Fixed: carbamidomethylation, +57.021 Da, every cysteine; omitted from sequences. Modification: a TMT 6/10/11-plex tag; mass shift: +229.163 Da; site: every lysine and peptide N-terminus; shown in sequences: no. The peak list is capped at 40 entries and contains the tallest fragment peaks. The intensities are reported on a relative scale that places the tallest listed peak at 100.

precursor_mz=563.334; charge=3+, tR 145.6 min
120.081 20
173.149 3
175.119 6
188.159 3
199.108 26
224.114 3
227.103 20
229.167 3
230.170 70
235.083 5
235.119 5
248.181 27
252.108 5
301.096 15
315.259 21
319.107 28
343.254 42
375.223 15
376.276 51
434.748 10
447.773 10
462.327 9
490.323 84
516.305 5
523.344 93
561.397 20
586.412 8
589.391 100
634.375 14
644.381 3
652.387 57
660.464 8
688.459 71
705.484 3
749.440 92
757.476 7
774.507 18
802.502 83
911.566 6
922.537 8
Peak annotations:
- 376.276: y1 +K
- 523.344: y2 +F
- 652.387: y3 +E
- 749.440: y4 +P
- 375.223: y4^2
- 343.254: b1 +L
- 490.323: b2 +F
- 589.391: b3 +V
- 688.459: b4 +V
- 802.502: b5 +N
- 634.375: y3-H2O
- 434.748: y5-H2O^2
- 922.537: b6-NH3
- 315.259: a1
- 462.327: a2
- 561.397: a3
- 660.464: a4
- 774.507: a5
- 199.108: internal PE-CO
- 224.114: internal NH-CO
- 227.103: internal PE
- 235.119: internal HP
- 252.108: internal NH
- 120.081: F immonium
- 230.170: intact tag
Best match: LFVVNHPEFK
Reliability: secure
Elemental formula: C76[13C]8H128N16[15N]2O18; Calculated monoisotopic mass: 1686.9863 Da; Intensity explained: 88%; From protein: Serum paraoxonase/arylesterase 2 (PON2, Q15165); Measured neutral mass: 1686.980 Da; Cleavage: one end was not made by the enzyme; Order not shown by the fragments: none

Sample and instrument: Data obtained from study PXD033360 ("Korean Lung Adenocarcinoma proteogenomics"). The analysed material came from Homo sapiens. The sample: material: lung tissue; clinical group: never-smoker lung adenocarcinoma without EGFR or ALK alteration; extract: tryptic peptides, high-pH reversed-phase fraction, global proteome; fraction: 24. Proteolysis: trypsin. The measurements used Q Exactive as the mass spectrometer and HCD for fragmentation.